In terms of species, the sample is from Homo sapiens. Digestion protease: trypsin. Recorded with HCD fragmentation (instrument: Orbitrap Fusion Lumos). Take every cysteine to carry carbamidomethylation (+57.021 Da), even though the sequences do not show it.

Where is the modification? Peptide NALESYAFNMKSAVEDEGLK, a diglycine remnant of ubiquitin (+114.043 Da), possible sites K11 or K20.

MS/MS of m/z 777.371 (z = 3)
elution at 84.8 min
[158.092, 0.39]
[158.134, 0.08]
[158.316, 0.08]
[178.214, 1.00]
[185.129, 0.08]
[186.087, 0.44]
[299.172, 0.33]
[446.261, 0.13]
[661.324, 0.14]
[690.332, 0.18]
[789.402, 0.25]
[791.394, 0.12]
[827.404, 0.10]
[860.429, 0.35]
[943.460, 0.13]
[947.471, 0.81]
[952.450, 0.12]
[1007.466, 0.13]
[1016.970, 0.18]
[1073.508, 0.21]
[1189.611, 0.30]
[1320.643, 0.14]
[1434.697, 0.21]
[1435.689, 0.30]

A fit to y7 at 789.402, y8 at 860.429 and y9 at 947.471 is obtained with K11 and not with K20. The modification resides on K11; written in full, NALESYAFNMK(gg)SAVEDEGLK.

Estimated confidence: near certain
Annotated peaks: 158.092 -> a2, 185.129 -> int AL, 186.087 -> b2, 299.172 -> b3, 446.261 -> y4, 690.332 -> y6, 789.402 -> y7, 791.394 -> y13(2+), 860.429 -> y8, 947.471 -> y9, 1007.466 -> b17(2+), 1189.611 -> y10, 1320.643 -> y11, 1434.697 -> y12, 1435.689 -> y12+i